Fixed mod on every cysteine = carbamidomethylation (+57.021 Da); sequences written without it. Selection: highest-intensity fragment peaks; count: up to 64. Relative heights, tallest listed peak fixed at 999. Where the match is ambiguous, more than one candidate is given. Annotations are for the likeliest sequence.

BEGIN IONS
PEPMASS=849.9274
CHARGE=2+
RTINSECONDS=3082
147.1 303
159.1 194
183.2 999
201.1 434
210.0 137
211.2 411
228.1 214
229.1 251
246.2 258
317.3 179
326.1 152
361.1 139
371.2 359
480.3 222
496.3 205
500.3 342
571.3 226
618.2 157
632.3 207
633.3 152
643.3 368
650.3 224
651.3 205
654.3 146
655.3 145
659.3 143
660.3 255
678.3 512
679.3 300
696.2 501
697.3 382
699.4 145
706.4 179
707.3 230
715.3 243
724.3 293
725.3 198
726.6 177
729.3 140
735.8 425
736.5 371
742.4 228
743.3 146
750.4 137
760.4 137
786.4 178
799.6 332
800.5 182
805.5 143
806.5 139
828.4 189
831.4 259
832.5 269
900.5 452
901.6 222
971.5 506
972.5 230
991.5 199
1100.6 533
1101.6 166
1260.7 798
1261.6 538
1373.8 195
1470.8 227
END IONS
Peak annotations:
| m/z | ion |
|---|---|
| 147.1 | y1 |
| 201.1 | a2 |
| 211.2 | b2-H2O |
| 228.1 | y2-H2O |
| 229.1 | b2 |
| 246.2 | y2 |
| 317.3 | y3 |
| 326.1 | b3 |
| 480.3 | y4 |
| 571.3 | a5 |
| 643.3 | y5 |
| 724.3 | y6-H2O |
| 735.8 | y13²⁺ |
| 742.4 | y6 |
| 799.6 | y7 |
| 800.5 | y7 iso1 |
| 900.5 | y8 |
| 901.6 | y8 iso1 |
| 971.5 | y9 |
| 972.5 | y9 iso1 |
| 1100.6 | y10 |
| 1101.6 | y10 iso1 |
| 1260.7 | y11 |
| 1261.6 | y11 iso1 |
| 1373.8 | y12 |
| 1470.8 | y13 |
Peptide: EVPLCEATGVYYAVK, very high, 99%
Theoretical neutral mass: 1697.8335 Da | Mass error: +4.0 ppm | Explained intensity: 48% | Protein match: Uncharacterized protein (Tb09.160.1790, Q38FL2) | Stretches of unproven order: E1-V2

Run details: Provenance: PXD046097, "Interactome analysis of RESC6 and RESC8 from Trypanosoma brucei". The biological material was derived from Trypanosoma brucei. Proteolysis: trypsin. Instrument used: Orbitrap Fusion Lumos. Fragmentation used: HCD. MS2 resolution: low (0.5 m/z tolerance).